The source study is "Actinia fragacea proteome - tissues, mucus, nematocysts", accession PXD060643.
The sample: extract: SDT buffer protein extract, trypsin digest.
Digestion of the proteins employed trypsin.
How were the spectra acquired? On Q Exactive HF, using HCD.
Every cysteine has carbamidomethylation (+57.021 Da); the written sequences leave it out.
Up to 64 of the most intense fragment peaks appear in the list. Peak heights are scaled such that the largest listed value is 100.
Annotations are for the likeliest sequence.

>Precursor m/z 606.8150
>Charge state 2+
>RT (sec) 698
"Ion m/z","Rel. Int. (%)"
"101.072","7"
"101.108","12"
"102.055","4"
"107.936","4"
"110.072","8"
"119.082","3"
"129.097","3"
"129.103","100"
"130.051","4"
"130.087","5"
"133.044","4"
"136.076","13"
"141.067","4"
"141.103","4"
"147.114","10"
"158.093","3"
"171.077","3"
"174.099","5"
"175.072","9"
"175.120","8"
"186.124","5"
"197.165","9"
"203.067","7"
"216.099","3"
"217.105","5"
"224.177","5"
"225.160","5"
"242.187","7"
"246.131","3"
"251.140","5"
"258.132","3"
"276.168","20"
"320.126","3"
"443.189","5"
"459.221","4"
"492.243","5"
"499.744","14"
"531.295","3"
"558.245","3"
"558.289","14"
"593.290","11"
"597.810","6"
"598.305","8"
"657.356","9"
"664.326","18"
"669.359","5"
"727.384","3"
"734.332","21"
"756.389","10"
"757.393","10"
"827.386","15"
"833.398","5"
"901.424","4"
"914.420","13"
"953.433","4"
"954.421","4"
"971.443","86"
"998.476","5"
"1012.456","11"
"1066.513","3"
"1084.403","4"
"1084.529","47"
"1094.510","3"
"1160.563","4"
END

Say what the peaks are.
101.108 a1; 102.055 Imm-E; 136.076 Imm-Y; 158.093 y1-NH3; 175.120 y1; 224.177 b2-H2O; 225.160 b2-NH3; 242.187 b2; 276.168 y2; 492.243 y4; 531.295 b5-H2O; 593.290 y5; 597.810 prec-H2O^2; 598.305 prec-NH3^2; 664.326 y6; 827.386 y7; 914.420 y8; 953.433 y9-H2O; 954.421 y9-NH3; 971.443 y9; 1066.513 y10-H2O; 1084.529 y10

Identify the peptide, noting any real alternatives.
KLGSYATSETR
Assignment confidence: near certain
Not ruled out: none

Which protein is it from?
Cysteine-rich with EGF-like domain protein 2 isoform X1 (LOC116304900, A0A6P8IU30, Actinia tenebrosa), residues 67 to 77.